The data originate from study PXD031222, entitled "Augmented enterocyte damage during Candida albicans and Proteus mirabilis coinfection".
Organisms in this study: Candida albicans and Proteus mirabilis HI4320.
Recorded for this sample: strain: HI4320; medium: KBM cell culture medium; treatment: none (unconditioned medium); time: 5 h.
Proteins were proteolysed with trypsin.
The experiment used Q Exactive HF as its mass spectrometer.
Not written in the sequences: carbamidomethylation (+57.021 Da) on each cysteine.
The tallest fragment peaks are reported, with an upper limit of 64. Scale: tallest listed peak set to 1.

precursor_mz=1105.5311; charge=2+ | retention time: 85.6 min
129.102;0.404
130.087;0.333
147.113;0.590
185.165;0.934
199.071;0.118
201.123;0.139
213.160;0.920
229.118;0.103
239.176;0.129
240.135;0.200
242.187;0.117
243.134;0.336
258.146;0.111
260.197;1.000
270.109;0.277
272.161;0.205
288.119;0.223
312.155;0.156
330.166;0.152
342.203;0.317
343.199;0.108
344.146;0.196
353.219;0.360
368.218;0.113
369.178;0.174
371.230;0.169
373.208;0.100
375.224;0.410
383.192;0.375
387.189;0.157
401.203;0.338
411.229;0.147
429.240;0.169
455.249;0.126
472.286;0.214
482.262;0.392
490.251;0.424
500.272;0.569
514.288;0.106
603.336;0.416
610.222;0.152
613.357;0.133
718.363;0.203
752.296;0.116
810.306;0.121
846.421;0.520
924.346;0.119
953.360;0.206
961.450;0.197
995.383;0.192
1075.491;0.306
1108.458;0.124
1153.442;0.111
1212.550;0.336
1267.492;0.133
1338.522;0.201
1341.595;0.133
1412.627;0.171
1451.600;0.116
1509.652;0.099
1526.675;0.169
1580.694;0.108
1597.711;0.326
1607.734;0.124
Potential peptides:
1) VLESAIANAEHNDGADIDDLK (99%)
Modified residues: none | Elemental formula: C92H148N26O37 | Calculated mass: 2209.0499 Da | Matched intensity: 75% | Bond coverage: 18 of 20 | Protein: Large ribosomal subunit protein uL22 (rplV, B4F1I9) | Location: 50-70 | Species: Proteus mirabilis | Precursor neutral mass: 2209.048 Da | Residues whose order the peaks leave open: V1-L2, G14-A15
Peak identities: 129.102 is y1-18, 130.087 is y1-17, 147.113 is y1, 185.165 is a2, 201.123 is int(DI-28), 213.160 is b2, 229.118 is int(DI), 242.187 is y2-18, 243.134 is int(LE), 260.197 is y2, 270.109 is int(ESA-18), 272.161 is int(SAI), 288.119 is int(ESA), 312.155 is int(LES-18), 330.166 is int(LES), 342.203 is b3, 343.199 is int(SAIA), 344.146 is int(DID), 375.224 is y3, 401.203 is int(LESA), 411.229 is b4-18, 429.240 is b4, 482.262 is b5-18, 490.251 is y4, 500.272 is b5, 603.336 is y5, 613.357 is b6, 718.363 is y6, 846.421 is y8, 961.450 is y9, 1075.491 is y10, 1212.550 is y11, 1341.595 is y12, 1412.627 is y13, 1509.652 is y14-17, 1526.675 is y14, 1580.694 is y15-17, 1597.711 is y15, 1607.734 is b16